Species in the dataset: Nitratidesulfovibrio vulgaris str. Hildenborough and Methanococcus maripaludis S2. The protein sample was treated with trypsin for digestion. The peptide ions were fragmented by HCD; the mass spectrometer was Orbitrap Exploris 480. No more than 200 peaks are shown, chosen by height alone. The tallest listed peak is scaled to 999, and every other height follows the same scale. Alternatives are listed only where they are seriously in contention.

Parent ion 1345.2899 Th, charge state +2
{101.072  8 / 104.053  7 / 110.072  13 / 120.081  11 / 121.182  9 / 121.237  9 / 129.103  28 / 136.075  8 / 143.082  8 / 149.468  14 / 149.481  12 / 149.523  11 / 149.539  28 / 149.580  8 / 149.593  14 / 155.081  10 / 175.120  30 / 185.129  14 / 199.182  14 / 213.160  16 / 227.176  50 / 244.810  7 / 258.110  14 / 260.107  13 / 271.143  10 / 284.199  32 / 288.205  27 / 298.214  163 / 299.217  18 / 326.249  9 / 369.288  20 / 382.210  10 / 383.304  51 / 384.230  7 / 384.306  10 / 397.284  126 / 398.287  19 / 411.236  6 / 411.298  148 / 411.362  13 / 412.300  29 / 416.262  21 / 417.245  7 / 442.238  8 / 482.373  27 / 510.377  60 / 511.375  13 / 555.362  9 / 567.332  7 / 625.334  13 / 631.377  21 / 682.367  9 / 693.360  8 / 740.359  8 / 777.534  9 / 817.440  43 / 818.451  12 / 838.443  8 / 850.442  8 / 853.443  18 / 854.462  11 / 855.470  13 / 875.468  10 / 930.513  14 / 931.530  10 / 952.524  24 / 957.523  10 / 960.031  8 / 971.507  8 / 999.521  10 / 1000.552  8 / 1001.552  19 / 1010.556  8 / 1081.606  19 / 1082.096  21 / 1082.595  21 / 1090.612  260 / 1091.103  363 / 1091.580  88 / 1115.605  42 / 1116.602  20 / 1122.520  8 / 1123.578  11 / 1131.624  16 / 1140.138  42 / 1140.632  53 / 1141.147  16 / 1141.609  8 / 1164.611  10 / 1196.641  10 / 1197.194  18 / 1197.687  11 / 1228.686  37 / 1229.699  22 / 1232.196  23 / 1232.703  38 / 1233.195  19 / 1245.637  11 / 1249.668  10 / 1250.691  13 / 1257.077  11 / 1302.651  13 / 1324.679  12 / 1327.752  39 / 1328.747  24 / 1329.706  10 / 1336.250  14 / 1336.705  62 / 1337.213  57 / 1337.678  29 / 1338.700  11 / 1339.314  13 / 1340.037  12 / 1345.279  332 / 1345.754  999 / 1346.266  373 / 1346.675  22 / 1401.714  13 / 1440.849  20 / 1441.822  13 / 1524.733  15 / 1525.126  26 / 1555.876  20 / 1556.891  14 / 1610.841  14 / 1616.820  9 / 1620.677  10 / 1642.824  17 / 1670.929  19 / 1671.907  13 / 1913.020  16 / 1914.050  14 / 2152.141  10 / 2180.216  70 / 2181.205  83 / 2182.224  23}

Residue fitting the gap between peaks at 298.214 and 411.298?
The peaks are 113.084 apart, matching leucine or isoleucine (L/I) with residue mass 113.084.

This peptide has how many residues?
25 amino acid residues.

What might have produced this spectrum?
IIALVPGINKDDIVINAIGETLELR
ID confidence: 99%
Could also be: -

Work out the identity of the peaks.
155.081 is internal-PG, 175.120 is y(1), 185.129 is internal-IA, 199.182 is a(2), 213.160 is internal-LV, 227.176 is b(2), 284.199 is internal-ALV, 288.205 is y(2), 298.214 is b(3), 299.217 is b(3) M+1, 382.210 is internal-PGIN, 383.304 is a(4), 384.306 is a(4) M+1, 397.284 is internal-IALV, 398.287 is internal-IALV M+1, 411.298 is b(4), 412.300 is b(4) M+1, 417.245 is y(3), 482.373 is a(5), 510.377 is b(5), 625.334 is internal-PGINKD, 631.377 is y(5), 777.534 is b(8), 817.440 is y(7), 930.513 is y(8), 1001.552 is y(9), 1081.606 is y(20)-H2O++, 1090.612 is y(20)++, 1115.605 is y(10), 1116.602 is y(10) M+1, 1131.624 is y(21)-NH3++, 1140.138 is y(21)++, 1140.632 is y(21)++ M+1, 1228.686 is y(11), 1229.699 is y(11) M+1, 1232.196 is y(23)++, 1232.703 is b(12)-NH3, 1327.752 is y(12), 1328.747 is y(12) M+1, 1336.250 is precursor-H2O++, 1345.279 is precursor++, 1440.849 is y(13), 1555.876 is y(14), 1556.891 is y(14) M+1, 1670.929 is y(15), 1913.020 is y(17), 2180.216 is y(20), 2181.205 is y(20) M+1, 2182.224 is y(20) M+2

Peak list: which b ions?
b2, b3, b4, b5 and b8.